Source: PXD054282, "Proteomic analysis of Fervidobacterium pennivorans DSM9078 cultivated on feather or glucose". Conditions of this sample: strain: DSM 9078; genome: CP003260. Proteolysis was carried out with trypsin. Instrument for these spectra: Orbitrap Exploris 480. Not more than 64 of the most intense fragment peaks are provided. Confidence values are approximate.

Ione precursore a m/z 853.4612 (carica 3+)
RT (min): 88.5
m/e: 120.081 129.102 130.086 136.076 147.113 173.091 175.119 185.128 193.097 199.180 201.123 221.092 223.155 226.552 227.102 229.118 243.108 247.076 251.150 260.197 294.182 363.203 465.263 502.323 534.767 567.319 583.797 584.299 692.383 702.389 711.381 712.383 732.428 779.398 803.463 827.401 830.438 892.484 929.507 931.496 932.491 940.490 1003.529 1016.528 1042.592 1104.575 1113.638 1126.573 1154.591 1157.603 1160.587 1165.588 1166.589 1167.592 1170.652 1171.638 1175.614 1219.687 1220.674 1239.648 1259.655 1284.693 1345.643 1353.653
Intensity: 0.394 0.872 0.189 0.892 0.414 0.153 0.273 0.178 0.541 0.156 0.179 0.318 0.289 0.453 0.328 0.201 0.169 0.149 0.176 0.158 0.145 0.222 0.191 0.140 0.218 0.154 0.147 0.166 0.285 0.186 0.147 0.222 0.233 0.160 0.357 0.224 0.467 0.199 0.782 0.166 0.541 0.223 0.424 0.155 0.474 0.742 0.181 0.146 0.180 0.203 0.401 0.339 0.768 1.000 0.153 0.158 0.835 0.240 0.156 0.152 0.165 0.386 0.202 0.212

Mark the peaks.
147.113 (y1), 260.197 (y2), 502.323 (y4), 932.491 (y8), 1003.529 (y9), 1104.575 (y10), 1175.614 (y11), 363.203 (b3), 702.389 (b6), 830.438 (b7), 929.507 (b8), 465.263 (b8++), 1042.592 (b9), 1113.638 (b10), 1170.652 (b11), 1284.693 (b12), 692.383 (b13++), 129.102 (y1-H2O), 130.086 (y1-NH3), 1157.603 (y11-H2O), 173.091 (int. AT), 185.128 (int. IA), 227.102 (int. PE), 243.108 (int. AGN), 136.076 (Imm-Y)

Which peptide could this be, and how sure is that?
KAYPELQVIAGNVATAEATEELIK
ID confidence: 99%

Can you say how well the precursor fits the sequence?
Calculated m/z: 853.4619; error: -0.8 ppm.

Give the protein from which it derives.
Inosine-5'-monophosphate dehydrogenase (guaB, H9UAF1), residues 284 to 307.

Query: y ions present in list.
y1, y2, y4, y8, y9, y10 and y11.

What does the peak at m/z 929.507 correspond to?
That peak, m/z 929.507, is b8: the first 8 residues (KAYPELQV), charge 1+.